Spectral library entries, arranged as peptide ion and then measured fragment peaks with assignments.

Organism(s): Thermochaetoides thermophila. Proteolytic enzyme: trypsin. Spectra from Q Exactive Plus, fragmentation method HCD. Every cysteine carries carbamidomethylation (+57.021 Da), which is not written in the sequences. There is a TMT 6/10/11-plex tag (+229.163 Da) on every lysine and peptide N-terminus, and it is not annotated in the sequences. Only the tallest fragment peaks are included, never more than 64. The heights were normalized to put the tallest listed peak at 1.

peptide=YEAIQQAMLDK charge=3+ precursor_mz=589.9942
| 1164.590 | 0.02 | b8+
| 1033.550 | 0.12 | b7+
| 1016.523 | 0.03 | b7-NH3+
| 962.513 | 0.12 | b6+
| 945.485 | 0.02 | b6-NH3+
| 934.521 | 0.09 | y6+
| 917.496 | 0.06 | y6-NH3+
| 851.480 | 0.02 |
| 834.455 | 0.49 | b5+
| 833.454 | 0.02 |
| 806.463 | 0.29 | y5+
| 747.352 | 0.05 |
| 735.426 | 0.51 | y4+
| 723.423 | 0.05 |
| 706.396 | 0.98 | b4+
| 705.396 | 0.04 |
| 688.387 | 0.02 |
| 678.401 | 0.08 | a4+
| 604.385 | 0.71 | y3+
| 604.339 | 0.01 |
| 603.381 | 0.03 |
| 593.312 | 1.00 | b3+
| 592.308 | 0.04 |
| 565.318 | 0.06 | a3+
| 540.316 | 0.02 |
| 522.788 | 0.02 | y7-H2O++
| 522.275 | 0.17 | b2+
| 517.278 | 0.11 |
| 491.301 | 0.72 | y2+
| 490.298 | 0.02 |
| 481.760 | 0.12 |
| 473.328 | 0.03 |
| 473.291 | 0.01 | y2-H2O+
| 458.759 | 0.02 | y6-H2O++
| 433.296 | 0.07 |
| 426.244 | 0.03 |
| 417.730 | 0.12 |
| 393.232 | 0.03 | b1+
| 376.275 | 0.48 | y1+
| 375.271 | 0.02 |
| 362.215 | 0.01 |
| 353.701 | 0.12 |
| 330.269 | 0.01 |
| 328.161 | 0.02 | internal QQA
| 311.134 | 0.04 |
| 297.159 | 0.02 |
| 257.124 | 0.13 | internal QQ
| 248.180 | 0.03 |
| 245.131 | 0.01 | internal ML
| 242.149 | 0.04 | internal IQ
| 240.097 | 0.09 |
| 239.113 | 0.06 |
| 230.170 | 0.15 | intact tag
| 217.136 | 0.05 | internal ML-CO
| 203.085 | 0.02 | internal AM
| 200.103 | 0.04 | internal QA
| 175.090 | 0.03 | internal AM-CO
| 173.465 | 0.06 |
| 172.107 | 0.03 | internal QA-CO
| 146.092 | 0.05 |
| 136.075 | 0.02 | imm Y
| 120.080 | 0.02 |
| 104.053 | 0.06 | imm M
| 101.071 | 0.07 | imm Q
P(correct): 99%

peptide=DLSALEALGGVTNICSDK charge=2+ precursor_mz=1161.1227
| 1931.530 | 0.07 |
| 1705.896 | 0.07 | y14+
| 1592.811 | 0.16 | y13+
| 1583.887 | 0.05 | b14+
| 1470.789 | 0.05 | b13+
| 1463.770 | 0.30 | y12+
| 1392.731 | 0.29 | y11+
| 1279.650 | 0.70 | y10+
| 1278.648 | 0.06 |
| 1262.636 | 0.06 |
| 1255.704 | 0.19 | b11+
| 1227.707 | 0.04 | a11+
| 1222.626 | 0.24 | y9+
| 1165.600 | 0.07 | y8+
| 1156.634 | 0.20 | b10+
| 1152.120 | 0.23 | precursor-H2O++
| 1140.164 | 0.20 |
| 1138.615 | 0.05 |
| 1099.616 | 0.19 | b9+
| 1066.538 | 0.42 | y7+
| 1042.596 | 0.51 | b8+
| 965.487 | 0.19 | y6+
| 950.492 | 0.04 |
| 929.512 | 0.89 | b7+
| 901.515 | 0.07 | a7+
| 897.597 | 0.06 |
| 858.476 | 1.00 | b6+
| 857.472 | 0.06 |
| 851.441 | 0.13 | y5+
| 830.480 | 0.11 | a6+
| 803.438 | 0.05 |
| 784.511 | 0.06 |
| 764.423 | 0.04 |
| 738.364 | 0.46 | y4+
| 735.408 | 0.05 |
| 729.432 | 0.61 | b5+
| 701.440 | 0.08 | a5+
| 616.349 | 0.62 | b4+
| 615.347 | 0.05 |
| 598.339 | 0.09 | b4-H2O+
| 588.354 | 0.08 | a4+
| 578.334 | 0.20 | y3+
| 575.371 | 0.06 |
| 545.312 | 0.37 | b3+
| 504.767 | 0.05 |
| 491.301 | 0.10 | y2+
| 458.279 | 0.26 | b2+
| 447.311 | 0.07 |
| 430.286 | 0.12 | a2+
| 376.274 | 0.85 | y1+
| 345.196 | 0.46 | b1+
| 343.253 | 0.06 |
| 273.212 | 0.05 |
| 248.180 | 0.15 |
| 230.170 | 0.75 | intact tag
| 204.086 | 0.20 |
| 186.075 | 0.06 |
| 173.474 | 0.07 |
| 173.465 | 0.35 |
| 173.148 | 0.07 |
| 168.065 | 0.09 |
| 155.081 | 0.05 |
| 138.055 | 0.19 |
| 136.075 | 0.06 |
P(correct): 99%

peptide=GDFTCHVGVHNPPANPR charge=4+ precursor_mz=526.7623
| 1202.580 | 0.07 | b9+
| 1103.515 | 0.05 | b8+
| 1046.488 | 0.05 | b7+
| 947.423 | 0.09 | b6+
| 810.363 | 0.25 | b5+
| 782.367 | 0.05 | a5+
| 776.367 | 0.07 |
| 765.399 | 0.10 | y7+
| 727.345 | 0.14 | b11++
| 719.351 | 0.05 |
| 713.346 | 0.06 |
| 704.833 | 0.04 |
| 678.832 | 0.06 |
| 670.323 | 0.18 | b10++
| 658.296 | 0.09 |
| 656.325 | 0.13 |
| 651.356 | 1.00 | y6+
| 650.334 | 0.12 | b4+
| 647.841 | 0.04 | y12++
| 634.328 | 0.06 | y6-NH3+
| 632.321 | 0.05 | b4-H2O+
| 605.681 | 0.03 |
| 601.794 | 0.46 | b9++
| 587.796 | 0.23 |
| 554.303 | 0.78 | y5+
| 552.259 | 0.54 | b8++
| 549.285 | 0.11 | b3+
| 530.278 | 0.04 |
| 523.749 | 0.14 | b7++
| 509.750 | 0.04 |
| 509.327 | 0.35 |
| 507.266 | 0.05 |
| 504.963 | 0.16 |
| 504.630 | 0.04 |
| 493.541 | 0.14 |
| 493.290 | 0.15 |
| 493.039 | 0.07 |
| 485.232 | 0.15 | b11+++
| 477.781 | 0.13 |
| 474.214 | 0.26 | b6++
| 470.225 | 0.04 |
| 460.216 | 0.11 |
| 457.250 | 0.12 | y4+
| 447.218 | 0.07 | b10+++
| 437.885 | 0.06 |
| 428.709 | 0.04 |
| 408.198 | 0.05 | internal GVHN
| 402.217 | 0.14 | b2+
| 393.223 | 0.04 | internal HVGV
| 386.214 | 0.03 | y3+
| 380.191 | 0.03 | internal NPPA
| 376.275 | 0.05 |
| 366.176 | 0.27 |
| 326.181 | 0.38 | y6++
| 277.655 | 0.13 | y5++
| 272.171 | 0.07 | y2+
| 255.145 | 0.06 | y2-NH3+
| 252.108 | 0.08 | internal HN
| 248.180 | 0.09 |
| 230.169 | 0.15 | intact tag
| 175.118 | 0.04 | y1+
| 173.465 | 0.06 |
| 133.043 | 0.07 | imm C(cam)
| 110.071 | 0.67 | imm H
P(correct): 99%